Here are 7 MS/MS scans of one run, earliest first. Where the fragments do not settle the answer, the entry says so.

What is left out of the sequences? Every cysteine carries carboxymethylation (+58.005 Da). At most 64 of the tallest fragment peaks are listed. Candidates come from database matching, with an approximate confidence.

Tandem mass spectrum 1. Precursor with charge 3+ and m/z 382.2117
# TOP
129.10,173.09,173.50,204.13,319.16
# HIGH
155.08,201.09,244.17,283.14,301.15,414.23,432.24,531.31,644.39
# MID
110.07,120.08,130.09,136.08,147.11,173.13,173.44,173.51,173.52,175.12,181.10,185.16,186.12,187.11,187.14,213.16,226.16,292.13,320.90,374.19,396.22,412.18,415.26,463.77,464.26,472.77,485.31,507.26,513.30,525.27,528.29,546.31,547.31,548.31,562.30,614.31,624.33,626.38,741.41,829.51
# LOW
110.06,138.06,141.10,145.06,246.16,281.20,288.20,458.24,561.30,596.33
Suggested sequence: AEEAKIVQEK
Match probability: 0.85
Other possibilities: something unlisted [0.15]
Bond coverage: 3 of 9 | Stretches of unproven order: A1-E2, E3-V7, Q8-E9
Peak identities: 129.10 y(1)-18, 130.09 y(1)-17, 147.11 y(1), 173.09 a(2), 201.09 b(2), 463.77 y(8)-18(2+), 464.26 y(8)-17(2+), 472.77 y(8)(2+), 528.29 y(9)-18(2+), 624.33 b(6)-18, 741.41 b(7)

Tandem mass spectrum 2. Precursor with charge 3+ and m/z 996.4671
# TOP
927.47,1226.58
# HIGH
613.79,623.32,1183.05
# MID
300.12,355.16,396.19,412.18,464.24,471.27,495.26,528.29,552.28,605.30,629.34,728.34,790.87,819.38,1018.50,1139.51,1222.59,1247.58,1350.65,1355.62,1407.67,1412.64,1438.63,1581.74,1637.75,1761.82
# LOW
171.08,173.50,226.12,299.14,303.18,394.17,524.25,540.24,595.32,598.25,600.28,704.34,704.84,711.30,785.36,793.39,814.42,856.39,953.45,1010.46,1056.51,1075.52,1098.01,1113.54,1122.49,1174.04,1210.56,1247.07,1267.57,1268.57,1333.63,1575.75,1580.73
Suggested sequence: unassigned

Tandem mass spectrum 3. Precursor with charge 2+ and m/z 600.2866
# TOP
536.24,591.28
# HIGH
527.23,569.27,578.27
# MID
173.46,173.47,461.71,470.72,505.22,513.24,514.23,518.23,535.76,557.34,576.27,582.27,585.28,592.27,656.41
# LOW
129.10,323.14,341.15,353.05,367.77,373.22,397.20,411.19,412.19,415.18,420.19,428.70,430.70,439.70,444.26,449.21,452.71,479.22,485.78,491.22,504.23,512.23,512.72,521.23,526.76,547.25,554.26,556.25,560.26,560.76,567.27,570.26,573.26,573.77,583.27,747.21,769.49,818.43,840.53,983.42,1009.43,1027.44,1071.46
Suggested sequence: no reliable match

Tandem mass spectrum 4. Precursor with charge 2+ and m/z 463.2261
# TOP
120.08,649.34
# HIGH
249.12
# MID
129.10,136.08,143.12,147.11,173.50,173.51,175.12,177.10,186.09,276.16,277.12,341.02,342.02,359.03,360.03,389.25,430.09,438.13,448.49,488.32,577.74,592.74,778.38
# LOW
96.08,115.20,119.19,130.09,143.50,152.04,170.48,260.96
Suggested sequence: FECVLTR
Match probability: 0.99
Bond coverage: 6 of 6 | Stretches of unproven order: none
Peak identities: 120.08 imm F, 175.12 y(1), 249.12 a(2), 276.16 y(2), 277.12 b(2), 389.25 y(3), 438.13 b(3), 488.32 y(4), 649.34 y(5), 778.38 y(6)

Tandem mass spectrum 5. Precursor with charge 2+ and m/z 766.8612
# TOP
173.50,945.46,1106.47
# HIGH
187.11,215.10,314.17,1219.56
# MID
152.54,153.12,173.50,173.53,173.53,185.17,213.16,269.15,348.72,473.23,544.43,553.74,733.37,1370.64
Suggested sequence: DVVICPDASLEDAK
Match probability: 0.90
Bond coverage: 5 of 13 | Protein's organism: Sus scrofa | Stretches of unproven order: D1-V2, P6-D7, A8-K14
Peak identities: 185.17 internal VI-28, 187.11 a(2), 213.16 internal VI, 215.10 b(2), 314.17 b(3), 473.23 y(9)(2+), 553.74 y(10)(2+), 733.37 y(7), 945.46 y(9), 1106.47 y(10), 1219.56 y(11)

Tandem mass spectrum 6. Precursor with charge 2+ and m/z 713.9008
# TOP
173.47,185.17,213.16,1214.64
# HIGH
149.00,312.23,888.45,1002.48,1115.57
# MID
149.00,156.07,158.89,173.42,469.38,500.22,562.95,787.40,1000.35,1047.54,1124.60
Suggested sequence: IVVLNTNLYYSK
Match probability: 0.90
Bond coverage: 5 of 11 | Stretches of unproven order: I1-V2, N7-K12
Peak identities: 185.17 a(2), 213.16 b(2), 312.23 b(3), 787.40 y(6), 888.45 y(7), 1002.48 y(8), 1115.57 y(9), 1214.64 y(10)

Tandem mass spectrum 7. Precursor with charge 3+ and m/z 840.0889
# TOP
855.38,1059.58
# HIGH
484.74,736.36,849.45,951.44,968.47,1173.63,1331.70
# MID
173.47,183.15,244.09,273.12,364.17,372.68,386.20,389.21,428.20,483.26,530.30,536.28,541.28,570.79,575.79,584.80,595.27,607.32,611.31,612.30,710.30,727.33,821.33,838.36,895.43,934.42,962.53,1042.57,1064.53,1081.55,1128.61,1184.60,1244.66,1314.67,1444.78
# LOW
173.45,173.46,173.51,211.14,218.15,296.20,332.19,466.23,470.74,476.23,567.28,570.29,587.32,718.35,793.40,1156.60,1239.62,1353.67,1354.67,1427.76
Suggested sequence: unknown

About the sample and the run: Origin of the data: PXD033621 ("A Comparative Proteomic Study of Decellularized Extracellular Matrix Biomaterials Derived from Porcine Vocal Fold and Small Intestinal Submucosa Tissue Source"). Sample from Sus scrofa. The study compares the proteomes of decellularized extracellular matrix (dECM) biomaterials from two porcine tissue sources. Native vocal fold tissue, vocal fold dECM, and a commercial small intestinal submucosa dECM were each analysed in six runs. The sample: material: vocal fold; treatment: native (not decellularized). The digestion used trypsin. Measured on Orbitrap Fusion.